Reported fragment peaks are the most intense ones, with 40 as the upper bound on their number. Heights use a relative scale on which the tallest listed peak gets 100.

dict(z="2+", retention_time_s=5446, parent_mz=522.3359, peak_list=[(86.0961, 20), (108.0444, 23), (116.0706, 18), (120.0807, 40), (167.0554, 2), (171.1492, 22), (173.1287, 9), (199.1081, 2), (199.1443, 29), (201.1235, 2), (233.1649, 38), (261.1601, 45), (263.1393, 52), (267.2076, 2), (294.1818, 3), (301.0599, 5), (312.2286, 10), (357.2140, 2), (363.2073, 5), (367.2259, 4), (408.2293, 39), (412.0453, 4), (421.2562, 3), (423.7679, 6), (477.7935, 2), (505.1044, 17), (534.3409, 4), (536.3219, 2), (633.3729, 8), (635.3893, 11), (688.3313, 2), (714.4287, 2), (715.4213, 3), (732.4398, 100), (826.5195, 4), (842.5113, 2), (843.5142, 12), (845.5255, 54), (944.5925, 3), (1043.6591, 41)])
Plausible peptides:
1. VVLPTLFRV (confidence 0.99)
PTMs: none; Molecular formula: C51H86N12O11; Monoisotopic mass: 1042.6539 Da; Mass error: +3.2 ppm; Share of listed intensity explained: 66%; Bond coverage: 6 of 8; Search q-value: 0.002; Organism: Homo sapiens; Measured neutral mass: 1042.657 Da; Residues the ladder does not order: F7-V9
Fragment assignments: 732.4398 -> y6 | 845.5255 -> y7 | 261.1601 -> LF internal | 1043.6591 -> prec | 120.0807 -> immonium F | 233.1649 -> LF-28 internal | 199.1443 -> b2 | 171.1492 -> a2 | 86.0961 -> immonium L/I | 635.3893 -> y5 | 312.2286 -> b3 | 534.3409 -> y4 | 421.2562 -> y3 | 715.4213 -> y6-17 | 944.5925 -> y8 | 714.4287 -> y6-18 | 199.1081 -> PT internal

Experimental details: The biological material was derived from Homo sapiens. Note that the peptides were measured with no protease digestion. Spectrometer: Orbitrap Fusion.